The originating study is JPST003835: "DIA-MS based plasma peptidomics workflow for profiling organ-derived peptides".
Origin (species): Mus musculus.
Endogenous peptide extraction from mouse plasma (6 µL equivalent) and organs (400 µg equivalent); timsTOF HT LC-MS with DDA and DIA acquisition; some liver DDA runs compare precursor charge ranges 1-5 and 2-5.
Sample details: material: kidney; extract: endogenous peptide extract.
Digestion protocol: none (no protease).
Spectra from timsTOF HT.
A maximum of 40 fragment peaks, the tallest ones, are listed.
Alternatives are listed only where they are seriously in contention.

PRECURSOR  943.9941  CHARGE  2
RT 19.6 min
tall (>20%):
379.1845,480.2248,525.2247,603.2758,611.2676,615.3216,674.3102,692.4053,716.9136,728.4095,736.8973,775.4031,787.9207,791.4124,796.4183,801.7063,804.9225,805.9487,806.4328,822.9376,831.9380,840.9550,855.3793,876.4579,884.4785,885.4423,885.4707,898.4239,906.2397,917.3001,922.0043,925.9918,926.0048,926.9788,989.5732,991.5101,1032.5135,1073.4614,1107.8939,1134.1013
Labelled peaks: {"y4": 379.1845, "y5": 480.2248, "y9": 898.4239, "b9": 989.5732, "b16++": 840.9550, "b17++": 884.4785, "b15-H2O++": 796.4183, "b16-H2O++": 831.9380}
Best match: TLKPQPQPVPASYTTAST [0.90]
Modifications: none
Formula: C84H135N21O28
Monoisotopic mass: 1885.9785 Da
Explained intensity: 30%
Bond coverage: 5 of 17
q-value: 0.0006
Protein: Lipoma-preferred partner homolog (Lpp, Q8BFW7)
Location: 199-216
Precursor neutral mass: 1885.974 Da